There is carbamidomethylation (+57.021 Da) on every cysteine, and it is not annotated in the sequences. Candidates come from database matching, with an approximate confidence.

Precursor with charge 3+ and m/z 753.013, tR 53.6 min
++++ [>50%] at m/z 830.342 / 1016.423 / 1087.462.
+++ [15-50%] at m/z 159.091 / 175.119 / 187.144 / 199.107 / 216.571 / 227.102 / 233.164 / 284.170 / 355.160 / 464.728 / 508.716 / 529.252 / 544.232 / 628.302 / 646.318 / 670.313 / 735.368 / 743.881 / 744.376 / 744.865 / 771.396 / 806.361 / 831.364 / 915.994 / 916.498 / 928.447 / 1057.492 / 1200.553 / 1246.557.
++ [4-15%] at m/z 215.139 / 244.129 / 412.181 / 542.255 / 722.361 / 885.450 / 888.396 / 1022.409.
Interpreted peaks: 284.17: y2; 542.26: y4; 670.31: y5; 830.34: y6; 1016.42: y7; 508.72: y7++; 1087.46: y8; 544.23: y8++; 1200.55: y9; 806.36: y13++; 227.10: b2; 355.16: b3; 646.32: b5; 928.45: b8; 464.73: b8++; 1057.49: b9; 529.25: b9++; 628.30: b5-H2O; 199.11: a2; 412.18: internal-PNAE; 159.09: imm. W
Candidate sequences:
  [+26.0157]-EAQKYPNAELAWCQEEHK (85%)
Share of listed intensity explained: 66%
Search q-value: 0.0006
Source protein: 2-oxoglutarate dehydrogenase complex component E1 (Ogdh, Q60597)
Protein positions: 944-961
Order not fixed by the main ion series: E1-A2, K4-Y5, P6-A8, H17-K18

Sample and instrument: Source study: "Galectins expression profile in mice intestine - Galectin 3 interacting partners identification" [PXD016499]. The sample analysed here came from Mus musculus. Sample details: strain: C57BL/6; material: jejunum enterocytes. Protein digestion was performed with trypsin. Peptides were fragmented with HCD.